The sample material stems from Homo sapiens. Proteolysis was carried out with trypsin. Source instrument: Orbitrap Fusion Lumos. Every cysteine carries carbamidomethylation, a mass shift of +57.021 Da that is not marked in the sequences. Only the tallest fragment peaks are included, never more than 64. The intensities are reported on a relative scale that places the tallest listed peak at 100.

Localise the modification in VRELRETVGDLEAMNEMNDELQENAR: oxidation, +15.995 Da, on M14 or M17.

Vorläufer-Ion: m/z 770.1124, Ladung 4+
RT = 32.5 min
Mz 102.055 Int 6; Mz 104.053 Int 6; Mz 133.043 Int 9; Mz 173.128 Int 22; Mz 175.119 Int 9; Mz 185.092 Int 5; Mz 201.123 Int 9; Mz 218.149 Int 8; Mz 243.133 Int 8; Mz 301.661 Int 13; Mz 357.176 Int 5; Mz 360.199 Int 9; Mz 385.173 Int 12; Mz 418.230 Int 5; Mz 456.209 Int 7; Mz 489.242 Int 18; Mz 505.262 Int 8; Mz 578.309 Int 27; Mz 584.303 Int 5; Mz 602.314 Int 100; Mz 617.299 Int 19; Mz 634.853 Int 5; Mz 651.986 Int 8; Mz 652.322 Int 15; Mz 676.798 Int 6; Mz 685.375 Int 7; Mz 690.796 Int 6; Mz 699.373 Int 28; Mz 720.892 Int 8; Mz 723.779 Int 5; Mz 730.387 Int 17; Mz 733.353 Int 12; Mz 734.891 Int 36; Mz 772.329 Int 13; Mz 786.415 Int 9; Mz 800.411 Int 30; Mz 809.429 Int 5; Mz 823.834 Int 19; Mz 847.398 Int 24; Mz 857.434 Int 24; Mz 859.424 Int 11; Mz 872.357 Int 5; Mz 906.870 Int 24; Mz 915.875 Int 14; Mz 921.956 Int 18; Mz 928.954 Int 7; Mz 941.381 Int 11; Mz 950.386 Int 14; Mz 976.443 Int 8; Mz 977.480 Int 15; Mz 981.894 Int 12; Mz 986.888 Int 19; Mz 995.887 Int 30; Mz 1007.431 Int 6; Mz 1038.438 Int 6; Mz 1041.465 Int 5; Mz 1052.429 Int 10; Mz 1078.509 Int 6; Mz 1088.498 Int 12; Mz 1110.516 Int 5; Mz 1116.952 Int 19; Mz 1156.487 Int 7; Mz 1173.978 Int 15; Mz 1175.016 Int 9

The peptide is VRELRETVGDLEAMNEM[Oxidation]NDELQENAR; the site is M17. Ion evidence (b14++ at 800.411, b15++ at 857.434 and b16++ at 921.956) fits M17, not M14.

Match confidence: 99%
Labelled peaks: 175.119 -> y1+, 360.199 -> y3+, 489.242 -> y4+, 617.299 -> y5+, 730.387 -> y6+, 859.424 -> y7+, 1088.498 -> y9+, 578.309 -> b10++, 634.853 -> b11++, 699.373 -> b12++, 734.891 -> b13++, 800.411 -> b14++, 857.434 -> b15++, 921.956 -> b16++, 102.055 -> imm(E), 104.053 -> imm(M)